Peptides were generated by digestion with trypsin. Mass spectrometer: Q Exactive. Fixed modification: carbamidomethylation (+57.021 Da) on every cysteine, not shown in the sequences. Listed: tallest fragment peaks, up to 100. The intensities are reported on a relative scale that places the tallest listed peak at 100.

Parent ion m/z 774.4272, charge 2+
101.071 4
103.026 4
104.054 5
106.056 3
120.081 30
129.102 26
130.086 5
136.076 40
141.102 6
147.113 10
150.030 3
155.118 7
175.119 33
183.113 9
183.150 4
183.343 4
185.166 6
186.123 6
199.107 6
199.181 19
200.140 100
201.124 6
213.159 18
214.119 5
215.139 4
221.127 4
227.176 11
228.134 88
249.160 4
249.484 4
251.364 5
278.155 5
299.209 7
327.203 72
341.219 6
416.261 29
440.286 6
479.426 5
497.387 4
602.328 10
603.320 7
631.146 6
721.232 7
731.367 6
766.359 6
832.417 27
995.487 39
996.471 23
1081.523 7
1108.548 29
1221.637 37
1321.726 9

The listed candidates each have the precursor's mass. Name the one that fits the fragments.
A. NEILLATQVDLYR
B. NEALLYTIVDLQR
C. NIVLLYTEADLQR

Best fit: C
Matching b and y ions: 1 for A, 2 for B and 11 for C.

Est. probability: 99%
Annotation:
ion	m/z
a2+	200.140
b2+	228.134
b3+	327.203
imm. Y	136.076
y8+	995.487
y10+	1221.637
y1+	175.119
y3+	416.261
y9+	1108.548
y7+	832.417
internal LL-CO	199.181
internal IV	213.159
internal LL	227.176
y5+	602.328
a3+	299.209
b4+	440.286
internal IV-CO	185.166
y6+	731.367
imm. Q	101.071